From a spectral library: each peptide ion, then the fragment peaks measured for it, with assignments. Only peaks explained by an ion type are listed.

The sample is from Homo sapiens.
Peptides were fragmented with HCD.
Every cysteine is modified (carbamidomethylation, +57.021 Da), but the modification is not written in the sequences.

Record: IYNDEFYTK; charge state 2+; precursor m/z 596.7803
120.0807,0.07 Imm-F;
129.1023,0.07 y1-H2O;
130.0863,0.05 y1-NH3;
136.0758,1.00 Imm-Y;
147.1129,0.09 y1;
230.0773,0.15 int(ND);
230.1499,0.05 y2-H2O;
245.0764,0.06 int(DE);
248.1606,0.21 y2;
249.1599,0.62 a2;
265.1187,0.04 int(YT);
277.1187,0.03 int(EF);
277.1542,0.05 b2;
278.1136,0.08 int(YN);
283.1441,0.03 int(FY-CO);
311.1398,0.03 int(FY);
359.1199,0.31 int(NDE);
392.1443,0.05 int(DEF);
393.1407,0.07 int(YND);
393.2125,0.03 y3-H2O;
411.2239,0.27 y3;
412.1867,0.04 int(FYT);
506.1884,0.17 int(NDEF);
522.1841,0.06 int(YNDE);
555.2078,0.02 int(DEFY);
558.2928,0.20 y4;
669.3234,0.03 y5-H2O;
687.3355,0.11 y5;
802.3594,0.12 y6;
898.3860,0.04 y7-H2O;
899.3793,0.09 y7-NH3;
916.4044,0.29 y7;
1062.4324,0.03 y8-NH3;
1079.4667,0.22 y8
How sure: near certain